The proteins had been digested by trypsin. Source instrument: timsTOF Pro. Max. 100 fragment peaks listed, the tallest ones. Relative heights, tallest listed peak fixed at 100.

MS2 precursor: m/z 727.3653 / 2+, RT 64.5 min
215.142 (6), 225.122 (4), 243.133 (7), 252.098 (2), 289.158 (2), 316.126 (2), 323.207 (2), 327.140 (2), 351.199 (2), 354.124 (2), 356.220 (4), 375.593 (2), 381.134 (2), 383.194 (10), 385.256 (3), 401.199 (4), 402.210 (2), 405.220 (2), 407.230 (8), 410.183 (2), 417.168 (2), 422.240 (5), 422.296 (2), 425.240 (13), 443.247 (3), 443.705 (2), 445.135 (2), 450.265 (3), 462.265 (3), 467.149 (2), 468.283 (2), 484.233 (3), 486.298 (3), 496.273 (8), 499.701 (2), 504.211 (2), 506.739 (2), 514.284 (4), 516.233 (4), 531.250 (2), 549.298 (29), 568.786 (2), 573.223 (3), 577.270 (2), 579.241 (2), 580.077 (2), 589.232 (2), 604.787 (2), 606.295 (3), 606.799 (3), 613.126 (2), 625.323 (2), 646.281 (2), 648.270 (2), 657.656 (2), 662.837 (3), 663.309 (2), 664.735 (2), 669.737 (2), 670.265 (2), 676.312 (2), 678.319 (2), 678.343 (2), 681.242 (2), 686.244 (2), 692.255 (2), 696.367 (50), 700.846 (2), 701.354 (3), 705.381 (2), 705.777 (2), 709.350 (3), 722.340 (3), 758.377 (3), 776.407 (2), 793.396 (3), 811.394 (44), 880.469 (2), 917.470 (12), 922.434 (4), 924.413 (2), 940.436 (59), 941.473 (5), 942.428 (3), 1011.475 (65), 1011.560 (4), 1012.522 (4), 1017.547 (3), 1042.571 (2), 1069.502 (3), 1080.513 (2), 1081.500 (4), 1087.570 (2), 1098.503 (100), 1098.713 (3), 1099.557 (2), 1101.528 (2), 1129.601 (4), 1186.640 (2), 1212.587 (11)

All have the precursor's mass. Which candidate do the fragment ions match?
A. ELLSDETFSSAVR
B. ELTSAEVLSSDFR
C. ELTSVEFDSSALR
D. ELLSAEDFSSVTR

Candidate D. Series b and y, matched ions: 7 for A, 3 for B, 3 for C and 13 for D.

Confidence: high
Marked peaks:
215.142 a2
225.122 b2-H2O
243.133 b2
356.220 b3
401.199 int(LSAE)
425.240 b4-H2O
443.247 b4
462.265 y4
496.273 b5-H2O
514.284 b5
549.298 y5
606.295 y11^2
606.799 y11^2 isotope
625.323 b6-H2O
662.837 y12^2
696.367 y6
811.394 y7
922.434 y8-H2O
940.436 y8
1011.475 y9
1098.503 y10